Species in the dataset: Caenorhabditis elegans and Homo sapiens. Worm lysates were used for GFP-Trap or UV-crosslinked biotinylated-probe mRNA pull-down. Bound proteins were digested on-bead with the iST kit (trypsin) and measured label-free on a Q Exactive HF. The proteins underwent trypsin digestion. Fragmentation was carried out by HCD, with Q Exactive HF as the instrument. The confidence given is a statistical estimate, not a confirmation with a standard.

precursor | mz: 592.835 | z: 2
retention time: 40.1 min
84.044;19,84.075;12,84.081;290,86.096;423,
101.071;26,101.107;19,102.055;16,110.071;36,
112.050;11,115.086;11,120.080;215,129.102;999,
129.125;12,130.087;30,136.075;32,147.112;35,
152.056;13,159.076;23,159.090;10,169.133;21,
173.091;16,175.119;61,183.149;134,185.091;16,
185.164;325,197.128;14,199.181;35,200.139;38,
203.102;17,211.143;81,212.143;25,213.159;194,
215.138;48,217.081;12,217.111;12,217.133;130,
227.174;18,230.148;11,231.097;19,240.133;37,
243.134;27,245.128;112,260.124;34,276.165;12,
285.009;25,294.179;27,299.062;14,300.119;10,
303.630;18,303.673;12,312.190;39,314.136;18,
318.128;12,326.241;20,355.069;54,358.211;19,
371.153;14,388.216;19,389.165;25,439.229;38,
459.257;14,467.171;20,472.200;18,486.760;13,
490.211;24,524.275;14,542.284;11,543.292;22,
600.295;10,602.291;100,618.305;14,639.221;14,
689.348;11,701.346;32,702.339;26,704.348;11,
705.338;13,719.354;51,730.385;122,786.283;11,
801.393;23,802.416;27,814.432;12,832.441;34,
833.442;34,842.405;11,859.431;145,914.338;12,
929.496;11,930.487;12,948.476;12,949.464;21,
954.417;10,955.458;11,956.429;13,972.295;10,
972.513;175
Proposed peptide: VIIEKYYTR (high, 98%)
Formula: C56H89N13O15
Calculated monoisotopic mass: 1183.6601 Da
Share of listed intensity explained: 39%
Bond coverage: 7 of 8
Marked peaks: 84.04 immonium E-H2O, 84.08 immonium K-NH3, 86.10 immonium L/I, 101.11 immonium K, 102.06 immonium E, 136.08 immonium Y, 175.12 y(1), 185.16 a(2), 213.16 b(2), 276.17 y(2), 326.24 b(3), 439.23 y(3), 486.76 y(7)^2, 602.29 y(4), 730.39 y(5), 842.41 y(6)-NH3, 859.43 y(6), 972.51 y(7)